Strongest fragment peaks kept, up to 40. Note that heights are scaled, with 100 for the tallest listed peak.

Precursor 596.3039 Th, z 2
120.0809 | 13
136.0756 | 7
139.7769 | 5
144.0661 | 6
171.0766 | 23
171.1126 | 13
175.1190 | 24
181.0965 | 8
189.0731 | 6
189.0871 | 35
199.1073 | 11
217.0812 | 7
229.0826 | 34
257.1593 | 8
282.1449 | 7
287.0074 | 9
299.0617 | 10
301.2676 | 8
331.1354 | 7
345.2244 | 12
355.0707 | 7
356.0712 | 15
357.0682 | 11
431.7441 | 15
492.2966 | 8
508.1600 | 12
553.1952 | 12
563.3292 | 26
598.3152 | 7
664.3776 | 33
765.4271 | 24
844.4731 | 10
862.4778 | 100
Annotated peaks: y8 862.4778; int. DT-CO 189.0871; b2 229.0826; y6 664.3776; y5 563.3292; y7 765.4271; y1 175.1190; y8++ 431.7441; int. AV 171.1126; immonium F 120.0809; y3 345.2244; int. TP 199.1073; y8-H2O 844.4731; int. TP-H2O 181.0965; y4 492.2966; y2-NH3 257.1593; int. DT 217.0812
Matches:
* (ac)-ADTPTTAFAVR (prob. 0.99)
PTMs: acetylation on the N-terminus
Calculated monoisotopic mass: 1190.5932 Da
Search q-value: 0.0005
Organism: Salpingoeca rosetta
Neutral mass: 1190.593 Da
Stretches of unproven order: A1-D2, A9-V10

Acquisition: Proteolysis was carried out with trypsin.